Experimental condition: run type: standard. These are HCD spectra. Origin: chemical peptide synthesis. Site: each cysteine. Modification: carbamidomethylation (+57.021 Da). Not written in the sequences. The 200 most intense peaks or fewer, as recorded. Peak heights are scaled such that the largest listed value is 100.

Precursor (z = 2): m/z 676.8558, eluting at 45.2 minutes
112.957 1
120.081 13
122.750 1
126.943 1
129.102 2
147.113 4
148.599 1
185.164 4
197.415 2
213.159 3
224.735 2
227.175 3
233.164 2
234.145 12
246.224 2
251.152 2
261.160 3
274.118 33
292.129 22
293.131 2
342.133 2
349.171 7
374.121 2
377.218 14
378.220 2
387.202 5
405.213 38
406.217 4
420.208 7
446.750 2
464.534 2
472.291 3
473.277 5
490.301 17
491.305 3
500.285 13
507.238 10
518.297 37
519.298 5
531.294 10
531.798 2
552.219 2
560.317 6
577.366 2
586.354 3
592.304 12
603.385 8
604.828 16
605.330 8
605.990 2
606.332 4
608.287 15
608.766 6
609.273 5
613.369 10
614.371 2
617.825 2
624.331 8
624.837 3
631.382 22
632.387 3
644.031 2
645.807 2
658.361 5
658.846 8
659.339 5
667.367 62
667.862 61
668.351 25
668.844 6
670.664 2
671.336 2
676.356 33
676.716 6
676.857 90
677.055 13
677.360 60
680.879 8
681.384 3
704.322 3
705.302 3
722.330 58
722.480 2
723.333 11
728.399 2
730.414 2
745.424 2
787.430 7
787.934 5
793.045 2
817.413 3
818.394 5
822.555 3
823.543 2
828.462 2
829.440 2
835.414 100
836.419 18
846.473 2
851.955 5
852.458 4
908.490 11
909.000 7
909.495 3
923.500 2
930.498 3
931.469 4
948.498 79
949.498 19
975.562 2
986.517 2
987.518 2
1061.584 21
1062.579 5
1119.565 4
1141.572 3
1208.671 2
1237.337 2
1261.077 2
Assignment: GSFLLLNTSADSK
Certainty: firm
PTMs: none
Molecular formula: C59H97N15O21
Calculated mass: 1351.6983 Da
Mass error: -1.0 ppm
Matched intensity: 68%
Bonds covered: 11 of 12
Order not fixed by the main ion series: G1-S2
Interpreted peaks:
120.08: immonium F
129.10: y_1-H2O
147.11: y_1
227.18: internal LL
233.16: internal FL-CO
234.15: y_2
261.16: internal FL
274.12: b_3-H2O
292.13: b_3
293.13: b_3+i
349.17: y_3
377.22: a_4
378.22: a_4+i
387.20: b_4-H2O
405.21: b_4
406.22: b_4+i
420.21: y_4
490.30: a_5
491.31: a_5+i
500.29: b_5-H2O
507.24: y_5
518.30: b_5
519.30: b_5+i
531.29: y_10²⁺
531.80: y_10²⁺+i
603.39: a_6
604.83: y_11²⁺
605.33: y_11²⁺+i
608.29: y_6
613.37: b_6-H2O
614.37: b_6-H2O+i
631.38: b_6
632.39: b_6+i
676.86: prec²⁺
677.36: prec²⁺+i
704.32: y_7-H2O
705.30: y_7-NH3
722.33: y_7
723.33: y_7+i
728.40: b_7-NH3
745.42: b_7
818.39: y_8-NH3
828.46: b_8-H2O
829.44: b_8-NH3
835.41: y_8
836.42: y_8+i
846.47: b_8
931.47: y_9-NH3
948.50: y_9
949.50: y_9+i
987.52: b_10-NH3
1061.58: y_10
1062.58: y_10+i
1119.57: b_11